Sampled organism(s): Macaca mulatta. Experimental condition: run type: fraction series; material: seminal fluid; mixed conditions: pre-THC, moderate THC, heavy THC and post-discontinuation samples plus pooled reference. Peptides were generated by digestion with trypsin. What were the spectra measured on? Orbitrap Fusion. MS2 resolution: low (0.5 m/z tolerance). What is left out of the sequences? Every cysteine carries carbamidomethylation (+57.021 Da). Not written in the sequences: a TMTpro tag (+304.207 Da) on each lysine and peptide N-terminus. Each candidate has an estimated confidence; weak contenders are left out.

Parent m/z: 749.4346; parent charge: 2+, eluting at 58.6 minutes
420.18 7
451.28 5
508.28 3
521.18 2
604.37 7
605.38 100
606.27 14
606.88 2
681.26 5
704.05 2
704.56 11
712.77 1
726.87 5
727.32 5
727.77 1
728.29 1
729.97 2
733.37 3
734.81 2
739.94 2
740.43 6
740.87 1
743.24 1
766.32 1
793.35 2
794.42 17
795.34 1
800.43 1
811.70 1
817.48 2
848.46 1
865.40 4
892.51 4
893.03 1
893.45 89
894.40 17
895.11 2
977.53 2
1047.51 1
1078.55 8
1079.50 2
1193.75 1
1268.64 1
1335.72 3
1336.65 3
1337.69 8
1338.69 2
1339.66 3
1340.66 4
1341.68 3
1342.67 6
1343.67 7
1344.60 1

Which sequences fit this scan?
DTCLVPGK (0.99)

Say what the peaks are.
- b_1, 420.18
- y_1, 451.28
- y_2, 508.28
- y_3, 605.38
- y_3 isotope, 606.27
- b_3, 681.26
- y_4, 704.56
- p-H2O^2, 740.43
- b_4, 794.42
- b_4 isotope, 795.34
- a_5, 865.40
- b_5, 893.45
- b_5 isotope, 894.40
- y_6, 977.53
- b_7, 1047.51
- y_7, 1078.55
- y_7 isotope, 1079.50

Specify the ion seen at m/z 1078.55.
Ion y_7 is the peak at m/z 1078.55: the last 7 residues (TCLVPGK), charge 1+.